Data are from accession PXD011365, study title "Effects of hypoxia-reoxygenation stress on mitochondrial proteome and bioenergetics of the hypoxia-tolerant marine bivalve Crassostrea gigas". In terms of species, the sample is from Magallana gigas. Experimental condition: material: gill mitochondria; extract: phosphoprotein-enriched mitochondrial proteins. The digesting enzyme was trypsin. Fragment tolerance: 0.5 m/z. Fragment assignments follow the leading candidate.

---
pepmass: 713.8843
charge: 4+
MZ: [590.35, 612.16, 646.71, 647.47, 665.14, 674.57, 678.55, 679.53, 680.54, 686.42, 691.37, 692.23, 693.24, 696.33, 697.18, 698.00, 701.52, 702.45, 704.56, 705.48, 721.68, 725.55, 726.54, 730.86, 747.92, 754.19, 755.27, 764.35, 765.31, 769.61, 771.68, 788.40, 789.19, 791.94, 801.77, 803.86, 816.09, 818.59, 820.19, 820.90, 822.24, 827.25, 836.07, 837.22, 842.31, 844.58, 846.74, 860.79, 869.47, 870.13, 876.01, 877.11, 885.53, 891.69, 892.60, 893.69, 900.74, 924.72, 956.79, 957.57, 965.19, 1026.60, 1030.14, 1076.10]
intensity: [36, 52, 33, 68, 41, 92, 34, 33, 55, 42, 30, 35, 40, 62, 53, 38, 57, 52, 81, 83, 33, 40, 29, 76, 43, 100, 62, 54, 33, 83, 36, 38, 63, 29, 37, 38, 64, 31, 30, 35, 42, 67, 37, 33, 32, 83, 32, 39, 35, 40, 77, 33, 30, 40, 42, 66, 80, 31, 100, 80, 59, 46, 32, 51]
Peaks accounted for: 590.35 = y5; 965.19 = y16 2+; 754.19 = b14 2+; 818.59 = b15 2+
Shortlist:
1. VEQIAAIAQELNLLEYHDVLTVNTR: highly likely, 90%
PTMs: none; Molecular formula: C126H206N34O41; Monoisotopic mass: 2851.5080 Da; Precursor error: +0.0 ppm; Explained intensity: 7%; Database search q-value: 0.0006